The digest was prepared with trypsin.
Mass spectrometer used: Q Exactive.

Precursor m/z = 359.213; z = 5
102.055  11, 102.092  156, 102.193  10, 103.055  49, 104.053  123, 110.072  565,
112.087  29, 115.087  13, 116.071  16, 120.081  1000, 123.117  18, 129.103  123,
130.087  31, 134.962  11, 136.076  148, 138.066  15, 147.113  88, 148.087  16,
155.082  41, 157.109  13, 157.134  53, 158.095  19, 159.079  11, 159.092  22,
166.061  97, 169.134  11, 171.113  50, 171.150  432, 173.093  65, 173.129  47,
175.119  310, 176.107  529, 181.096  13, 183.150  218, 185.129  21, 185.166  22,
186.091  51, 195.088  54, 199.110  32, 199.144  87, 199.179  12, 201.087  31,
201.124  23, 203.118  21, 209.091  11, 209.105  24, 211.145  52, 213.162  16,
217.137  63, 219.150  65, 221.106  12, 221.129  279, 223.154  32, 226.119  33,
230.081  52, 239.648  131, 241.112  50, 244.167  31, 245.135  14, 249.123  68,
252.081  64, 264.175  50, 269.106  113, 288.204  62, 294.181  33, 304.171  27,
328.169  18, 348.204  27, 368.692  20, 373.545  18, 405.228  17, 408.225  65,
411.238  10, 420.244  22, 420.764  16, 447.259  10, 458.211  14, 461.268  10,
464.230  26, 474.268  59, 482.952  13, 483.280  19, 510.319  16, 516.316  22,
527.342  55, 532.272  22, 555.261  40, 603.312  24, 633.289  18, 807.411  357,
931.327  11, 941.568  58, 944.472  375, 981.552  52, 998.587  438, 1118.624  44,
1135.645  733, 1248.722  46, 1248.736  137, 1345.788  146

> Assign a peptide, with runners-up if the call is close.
{"VVFTPLHGTANKPVRR": "99%"}

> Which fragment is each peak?
175.119 y1
527.342 y4
264.175 y4²⁺
219.150 y5³⁺
420.764 y7²⁺
941.568 y8
998.587 y9
1135.645 y10
1248.722 y11
1345.788 y12
482.952 y13³⁺
199.144 b2
447.259 b4
157.109 y1-H2O
158.095 y1-NH3
510.319 y4-NH3
981.552 y9-NH3
1118.624 y10-NH3
171.150 a2
155.082 internal TA-H2O
159.079 internal GT
171.113 internal TP-CO
173.093 internal TA
181.096 internal TP-H2O
183.150 internal PL-CO
195.088 internal HG
199.110 internal TP
211.145 internal PL
221.129 internal FT-CO
249.123 internal FT
348.204 internal PLH
405.228 internal PLHG
411.238 internal ANKP
110.072 H immonium
112.087 R-NH3 immonium
120.081 F immonium